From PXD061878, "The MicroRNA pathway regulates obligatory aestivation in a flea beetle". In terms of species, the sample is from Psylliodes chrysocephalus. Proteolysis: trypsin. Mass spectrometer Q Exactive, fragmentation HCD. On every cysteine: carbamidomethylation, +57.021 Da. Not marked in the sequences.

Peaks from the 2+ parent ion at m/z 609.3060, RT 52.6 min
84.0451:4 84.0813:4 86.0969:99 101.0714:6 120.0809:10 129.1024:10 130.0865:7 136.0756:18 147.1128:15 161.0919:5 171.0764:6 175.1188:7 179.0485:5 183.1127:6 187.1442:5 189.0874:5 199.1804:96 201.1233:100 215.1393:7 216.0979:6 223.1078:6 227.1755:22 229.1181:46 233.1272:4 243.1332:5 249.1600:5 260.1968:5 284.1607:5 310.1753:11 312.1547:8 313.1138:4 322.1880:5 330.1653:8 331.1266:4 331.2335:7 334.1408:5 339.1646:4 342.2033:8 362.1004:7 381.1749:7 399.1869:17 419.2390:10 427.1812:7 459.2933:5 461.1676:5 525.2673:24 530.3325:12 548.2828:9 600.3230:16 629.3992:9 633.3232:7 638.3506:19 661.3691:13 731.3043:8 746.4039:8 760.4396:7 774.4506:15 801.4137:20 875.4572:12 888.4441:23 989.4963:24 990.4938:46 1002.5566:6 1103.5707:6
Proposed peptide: DLTSYISQYK
Assignment confidence: 0.99
Other possibilities: n/a
Modified residues: none
Theoretical neutral mass: 1216.5976 Da
Bonds covered: 7 of 9
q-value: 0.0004
Identified fragments:
mz,ion
84.0451,immonium Q-NH3
84.0813,immonium K-NH3
86.0969,immonium L/I
101.0714,immonium Q
129.1024,y1-H2O
130.0865,y1-NH3
136.0756,immonium Y
147.1128,y1
161.0919,internal TS-CO
171.0764,internal TS-H2O
187.1442,internal LT-CO
189.0874,internal TS
201.1233,a2
215.1393,internal LT
216.0979,internal SQ
229.1181,b2
310.1753,y2
312.1547,b3-H2O
330.1653,b3
399.1869,b4-H2O
525.2673,y4
638.3506,y5
801.4137,y6
888.4441,y7
989.4963,y8
Probable co-eluting peptide: LIDDMVAQAIK (2+, m/z 608.83): b2 227.1755, y2 260.1968, y3 331.2335, b3 342.2033, y4 459.2933, y5 530.3325, y6 629.3992, y7 760.4396, y9 990.4938, y10 1103.5707